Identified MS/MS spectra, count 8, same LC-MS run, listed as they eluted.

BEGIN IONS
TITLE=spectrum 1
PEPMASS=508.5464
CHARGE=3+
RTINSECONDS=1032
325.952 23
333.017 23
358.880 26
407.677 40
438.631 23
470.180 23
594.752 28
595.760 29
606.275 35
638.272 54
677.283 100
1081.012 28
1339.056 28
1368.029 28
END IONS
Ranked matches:
#1 M(+15.99)TSNM(+15.99)LHGDENSR, probability 90%
Calculated monoisotopic mass: 1522.6140 Da
Share of listed intensity explained: 53%
Cleavages seen: 4 of 12
Protein: sphinganine-1-phosphate aldolase (EHI_039350, C4M8C7)
Position in protein: 148-160
Marked peaks:
407.677,y7++
594.752,y10++
606.275,y11-CH4SO++
638.272,y11++
677.283,y6+

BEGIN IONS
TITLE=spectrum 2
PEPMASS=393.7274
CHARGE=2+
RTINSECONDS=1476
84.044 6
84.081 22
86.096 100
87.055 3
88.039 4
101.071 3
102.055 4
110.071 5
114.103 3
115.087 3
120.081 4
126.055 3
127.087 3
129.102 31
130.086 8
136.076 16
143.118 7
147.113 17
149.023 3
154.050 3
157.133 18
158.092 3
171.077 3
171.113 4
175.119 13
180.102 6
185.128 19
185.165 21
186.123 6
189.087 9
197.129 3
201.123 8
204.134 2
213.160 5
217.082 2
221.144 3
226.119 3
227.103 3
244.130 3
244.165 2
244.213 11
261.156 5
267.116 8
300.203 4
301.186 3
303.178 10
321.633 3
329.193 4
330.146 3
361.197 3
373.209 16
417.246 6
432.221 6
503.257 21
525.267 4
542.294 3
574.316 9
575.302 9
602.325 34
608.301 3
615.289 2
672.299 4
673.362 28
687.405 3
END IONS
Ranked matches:
#1 IAVAEQR, probability 99%
Calculated monoisotopic mass: 785.4396 Da
Share of listed intensity explained: 47%
Cleavages seen: 6 of 6
Protein: Chromosome partition protein, putative (EHI_155530, C4LWA4)
Position in protein: 790-796
Marked peaks:
84.044,Imm-E-H2O
86.096,Imm-L/I
101.071,Imm-Q
102.055,Imm-E
143.118,internal AV-CO
157.133,a2+
158.092,y1-NH3+
171.113,internal AV
175.119,y1+
185.128,b2+
303.178,y2+
432.221,y3+
503.257,y4+
602.325,y5+
673.362,y6+

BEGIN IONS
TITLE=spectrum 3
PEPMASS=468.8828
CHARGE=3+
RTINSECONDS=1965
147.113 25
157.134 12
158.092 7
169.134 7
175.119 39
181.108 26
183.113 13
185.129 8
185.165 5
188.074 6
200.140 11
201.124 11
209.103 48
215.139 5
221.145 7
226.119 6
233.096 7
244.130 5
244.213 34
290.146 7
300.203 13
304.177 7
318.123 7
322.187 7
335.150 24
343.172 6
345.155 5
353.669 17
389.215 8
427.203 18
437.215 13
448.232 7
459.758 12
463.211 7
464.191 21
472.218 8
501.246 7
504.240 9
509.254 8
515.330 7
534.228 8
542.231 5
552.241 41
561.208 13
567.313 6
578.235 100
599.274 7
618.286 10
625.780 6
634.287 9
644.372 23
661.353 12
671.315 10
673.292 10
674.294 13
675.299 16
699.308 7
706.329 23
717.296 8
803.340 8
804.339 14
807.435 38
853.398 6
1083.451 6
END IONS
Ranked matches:
#1 HALDDFKNEC(+57.02)R, probability 99%
Calculated monoisotopic mass: 1403.6252 Da
Share of listed intensity explained: 56%
Cleavages seen: 10 of 10
Protein: V-type proton ATPase subunit C (EHI_092600, C4LV20)
Position in protein: 226-236
Marked peaks:
157.134,internal AL-CO
158.092,y1-NH3+
175.119,y1+
181.108,a2+
185.129,internal AL
209.103,b2+
304.177,b3-H2O+
318.123,y2-NH3+
322.187,b3+
335.150,y2+
345.155,y5-NH3++
353.669,y5++
427.203,y6++
437.215,b4+
463.211,precursor-NH3+++
464.191,y3+
534.228,b5-H2O+
542.231,y8++
552.241,b5+
561.208,y4-NH3+
578.235,y4+
625.780,y10-NH3++
634.287,y10++
671.315,a6+
699.308,b6+
706.329,y5+
853.398,y6+
1083.451,y8+

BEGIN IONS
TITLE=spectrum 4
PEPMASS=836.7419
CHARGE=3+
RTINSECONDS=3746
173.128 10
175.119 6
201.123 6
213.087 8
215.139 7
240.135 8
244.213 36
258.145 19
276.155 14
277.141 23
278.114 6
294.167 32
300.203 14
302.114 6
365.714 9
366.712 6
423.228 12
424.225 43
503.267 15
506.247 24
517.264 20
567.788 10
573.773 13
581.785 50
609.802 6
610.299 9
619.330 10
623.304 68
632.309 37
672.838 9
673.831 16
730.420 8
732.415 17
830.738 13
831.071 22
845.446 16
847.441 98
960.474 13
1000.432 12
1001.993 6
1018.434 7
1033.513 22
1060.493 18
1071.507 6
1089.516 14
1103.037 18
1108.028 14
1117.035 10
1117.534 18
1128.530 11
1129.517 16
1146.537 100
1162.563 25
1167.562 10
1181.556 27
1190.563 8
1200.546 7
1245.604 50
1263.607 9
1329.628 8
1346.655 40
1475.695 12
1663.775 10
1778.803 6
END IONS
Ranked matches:
#1 HRPDLLDWETVGEDDRANLEK, probability 99%
Calculated monoisotopic mass: 2507.2041 Da
Share of listed intensity explained: 85%
Cleavages seen: 16 of 20
Marked peaks:
173.128,internal TV-CO
201.123,internal TV
213.087,internal PD
258.145,y2-H2O+
276.155,y2+
277.141,b2-NH3+
294.167,b2+
302.114,internal DW
365.714,y6++
366.712,b6++
423.228,y7++
424.225,b7++
506.247,b4+
517.264,b8++
573.773,y10++
581.785,b9++
619.330,b5+
623.304,y11++
632.309,b10++
672.838,b11-H2O++
673.831,y12++
730.420,y6+
732.415,b6+
830.738,precursor-H2O+++
831.071,precursor-NH3+++
845.446,y7+
847.441,b7+
960.474,y8+
1001.993,y17++
1033.513,b8+
1060.493,b18++
1071.507,y9-H2O+
1089.516,y9+
1108.028,y19++
1117.035,b19++
1117.534,b19++ isotope
1128.530,y10-H2O+
1129.517,y10-NH3+
1146.537,y10+
1162.563,b9+
1181.556,b20++
1245.604,y11+
1263.607,b10+
1329.628,y12-NH3+
1346.655,y12+
1475.695,y13+
1663.775,b14+
1778.803,b15+

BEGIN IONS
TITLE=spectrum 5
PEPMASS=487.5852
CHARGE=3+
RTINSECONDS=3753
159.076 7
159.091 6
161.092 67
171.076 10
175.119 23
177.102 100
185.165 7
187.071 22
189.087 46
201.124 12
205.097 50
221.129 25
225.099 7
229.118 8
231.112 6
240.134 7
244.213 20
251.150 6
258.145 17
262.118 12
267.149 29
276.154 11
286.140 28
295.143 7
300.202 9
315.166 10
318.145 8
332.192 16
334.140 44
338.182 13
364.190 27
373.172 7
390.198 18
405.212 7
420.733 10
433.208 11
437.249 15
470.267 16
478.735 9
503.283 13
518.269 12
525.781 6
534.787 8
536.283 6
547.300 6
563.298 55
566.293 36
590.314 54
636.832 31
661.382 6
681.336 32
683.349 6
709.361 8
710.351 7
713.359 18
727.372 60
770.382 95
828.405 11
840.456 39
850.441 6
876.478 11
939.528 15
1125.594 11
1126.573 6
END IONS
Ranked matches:
#1 STFGEVLHSLNEK, probability 99%
Calculated monoisotopic mass: 1459.7307 Da
Share of listed intensity explained: 54%
Cleavages seen: 10 of 12
Protein: Uncharacterized protein (EHI_035430, C4LXX4)
Position in protein: 504-516
Marked peaks:
159.076,internal GE-CO
161.092,a2+
171.076,b2-H2O+
187.071,internal GE
189.087,b2+
201.124,internal SL
225.099,internal HS
229.118,internal EV
251.150,internal LH
258.145,y2-H2O+
276.154,y2+
286.140,internal GEV
315.166,internal SLN
318.145,b3-H2O+
334.140,internal FGE
364.190,y6++
373.172,y3-NH3+
390.198,y3+
420.733,y7++
433.208,internal FGEV
470.267,y8++
503.283,y4+
525.781,y9-H2O++
534.787,y9++
536.283,b10++
563.298,y10++
590.314,y5+
636.832,y11++
709.361,y6-H2O+
710.351,y6-NH3+
727.372,y6+
840.456,y7+
939.528,y8+
1125.594,y10+
Probable co-eluting peptide: GFGFEVYR/2 at m/z 487.74, with y1+ 175.119, b2+ 205.097, b3+ 262.118, y2+ 338.182, y3+ 437.249, y4+ 566.293, y5+ 713.359, y6+ 770.382

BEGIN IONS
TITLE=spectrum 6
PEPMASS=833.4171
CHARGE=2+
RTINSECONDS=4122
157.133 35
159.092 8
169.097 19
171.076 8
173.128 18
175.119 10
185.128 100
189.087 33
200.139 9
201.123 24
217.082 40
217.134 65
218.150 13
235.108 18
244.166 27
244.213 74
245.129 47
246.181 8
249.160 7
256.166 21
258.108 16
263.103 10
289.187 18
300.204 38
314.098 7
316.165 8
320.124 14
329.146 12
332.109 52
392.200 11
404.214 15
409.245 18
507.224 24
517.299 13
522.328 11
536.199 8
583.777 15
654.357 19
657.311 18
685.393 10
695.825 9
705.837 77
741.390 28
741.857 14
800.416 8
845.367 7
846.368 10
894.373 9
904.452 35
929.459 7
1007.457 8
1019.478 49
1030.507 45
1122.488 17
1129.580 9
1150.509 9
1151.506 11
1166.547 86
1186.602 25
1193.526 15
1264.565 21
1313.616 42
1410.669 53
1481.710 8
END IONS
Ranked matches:
#1 IAAPFFDYSHLDAAK, probability 99%
Calculated monoisotopic mass: 1664.8199 Da
Share of listed intensity explained: 59%
Cleavages seen: 12 of 14
Protein: Integral membrane protein (EHI_092680, B1N2N7)
Position in protein: 370-384
Marked peaks:
157.133,a2+
169.097,internal AP
185.128,b2+
200.139,y2-H2O+
201.123,y2-NH3+
217.134,internal PF-CO
218.150,y2+
235.108,internal FD-CO
245.129,internal PF
256.166,b3+
258.108,internal DAA
263.103,internal FD
289.187,y3+
316.165,internal APF
392.200,internal PFF
404.214,y4+
507.224,internal PFFD
517.299,y5+
583.777,y10++
654.357,y6+
657.311,y11++
705.837,y12++
741.390,y7+
904.452,y8+
1019.478,y9+
1166.547,y10+
1313.616,y11+
1410.669,y12+
1481.710,y13+

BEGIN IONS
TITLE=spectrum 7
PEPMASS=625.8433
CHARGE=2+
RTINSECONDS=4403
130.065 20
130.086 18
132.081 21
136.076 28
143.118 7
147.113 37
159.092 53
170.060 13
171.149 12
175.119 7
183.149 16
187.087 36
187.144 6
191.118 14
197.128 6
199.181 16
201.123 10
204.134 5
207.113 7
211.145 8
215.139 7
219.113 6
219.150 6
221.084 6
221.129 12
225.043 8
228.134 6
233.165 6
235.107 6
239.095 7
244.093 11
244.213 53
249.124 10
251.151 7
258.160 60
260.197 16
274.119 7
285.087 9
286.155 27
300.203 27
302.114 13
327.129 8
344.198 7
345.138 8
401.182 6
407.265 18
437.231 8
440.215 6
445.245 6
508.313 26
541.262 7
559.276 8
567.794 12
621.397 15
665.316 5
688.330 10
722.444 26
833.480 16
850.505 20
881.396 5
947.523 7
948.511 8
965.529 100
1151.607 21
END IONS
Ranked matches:
#1 VWDQTLTFLK, probability 99%
Calculated monoisotopic mass: 1249.6707 Da
Share of listed intensity explained: 57%
Cleavages seen: 9 of 9
Protein: Sec7 domain protein (EHI_024590, C4M0K1)
Position in protein: 1177-1186
Marked peaks:
130.086,y1-NH3+
147.113,y1+
159.092,Imm-W
187.144,internal TL-CO
197.128,internal TL-H2O
215.139,internal TL
221.129,internal TF-CO
244.093,internal DQ
249.124,internal TF
258.160,a2+
260.197,y2+
274.119,internal WD-CO
286.155,b2+
302.114,internal WD
327.129,internal DQT-H2O
345.138,internal DQT
401.182,b3+
407.265,y3+
508.313,y4+
567.794,y9-NH3++
621.397,y5+
722.444,y6+
833.480,y7-NH3+
850.505,y7+
947.523,y8-H2O+
948.511,y8-NH3+
965.529,y8+
1151.607,y9+

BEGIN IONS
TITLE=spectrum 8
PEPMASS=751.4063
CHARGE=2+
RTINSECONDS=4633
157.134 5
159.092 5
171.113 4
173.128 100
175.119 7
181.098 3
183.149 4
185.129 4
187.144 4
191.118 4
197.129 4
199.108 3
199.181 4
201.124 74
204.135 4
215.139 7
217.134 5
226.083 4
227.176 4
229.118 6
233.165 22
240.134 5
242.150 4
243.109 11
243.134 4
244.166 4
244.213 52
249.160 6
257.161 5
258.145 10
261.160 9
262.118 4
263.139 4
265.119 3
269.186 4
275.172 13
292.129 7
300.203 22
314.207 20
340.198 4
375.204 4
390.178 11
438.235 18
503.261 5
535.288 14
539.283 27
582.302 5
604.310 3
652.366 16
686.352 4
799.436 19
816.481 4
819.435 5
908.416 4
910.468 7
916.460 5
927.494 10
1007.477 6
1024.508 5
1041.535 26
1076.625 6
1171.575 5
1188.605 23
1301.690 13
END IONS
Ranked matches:
#1 SILFNQFLTYQK, probability 99%
Calculated monoisotopic mass: 1500.7977 Da
Share of listed intensity explained: 70%
Cleavages seen: 9 of 11
Marked peaks:
173.128,a2+
187.144,internal LT-CO
197.129,internal LT-H2O
199.181,internal IL-CO
201.124,b2+
215.139,internal LT
227.176,internal IL
233.165,internal LF-CO
243.109,internal NQ
257.161,y2-H2O+
258.145,y2-NH3+
261.160,internal LF
262.118,internal FN
265.119,internal TY
275.172,y2+
292.129,internal YQ
314.207,b3+
375.204,internal LFN
390.178,internal FNQ
438.235,y3+
503.261,internal LFNQ
539.283,y4+
652.366,y5+
686.352,b6-NH3+
799.436,y6+
910.468,y7-NH3+
927.494,y7+
1024.508,y8-NH3+
1041.535,y8+
1171.575,y9-NH3+
1188.605,y9+
1301.690,y10+

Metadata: This sample is of Entamoeba histolytica HM-1:IMSS origin. The sample: strain: HM-1:IMSS; material: trophozoites; genotype: empty vector (pEhEx-HA mock); treatment: DSP crosslinking; medium: BIS medium; extract: anti-HA co-immunoprecipitation eluate. Proteins were cut into peptides with trypsin. For these measurements the instrument was Orbitrap Fusion Lumos.